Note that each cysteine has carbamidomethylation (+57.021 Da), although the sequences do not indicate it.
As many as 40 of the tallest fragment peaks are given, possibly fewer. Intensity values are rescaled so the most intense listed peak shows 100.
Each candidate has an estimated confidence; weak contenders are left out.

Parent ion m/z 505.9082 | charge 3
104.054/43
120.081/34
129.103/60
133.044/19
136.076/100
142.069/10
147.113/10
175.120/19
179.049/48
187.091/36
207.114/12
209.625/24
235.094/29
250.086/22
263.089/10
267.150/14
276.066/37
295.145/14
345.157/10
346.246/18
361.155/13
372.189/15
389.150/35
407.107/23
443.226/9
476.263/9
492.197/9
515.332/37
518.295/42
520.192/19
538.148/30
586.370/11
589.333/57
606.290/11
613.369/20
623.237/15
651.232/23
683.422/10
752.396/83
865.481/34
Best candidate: MMCDIIYAGDKAK
Certainty: confident
Competing matches: none close
PTMs: only the fixed ones; Chemical formula: C64H106N16O20S3; Matched intensity: 65%; From protein: Probable enoyl-CoA hydratase, mitochondrial (Echs1, Q7JR58); Residues: 152-164; Precursor neutral mass: 1514.703 Da; Cleavage: one end was not made by the enzyme
Assigned peaks:
104.05 → Imm-M
129.10 → y1-H2O
133.04 → Imm-C(cam)
136.08 → Imm-Y
147.11 → y1
235.09 → a2
263.09 → b2
276.07 → internal CD
346.25 → y3
372.19 → internal AGDK
389.15 → internal CDI
407.11 → internal MCD
518.30 → y5
520.19 → internal MCDI
538.15 → b4
589.33 → y6
623.24 → a5
651.23 → b5
752.40 → y7
865.48 → y8

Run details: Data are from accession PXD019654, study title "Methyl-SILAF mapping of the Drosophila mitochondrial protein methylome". organism=Drosophila melanogaster. Protein digestion was performed with trypsin. Frag. method: HCD.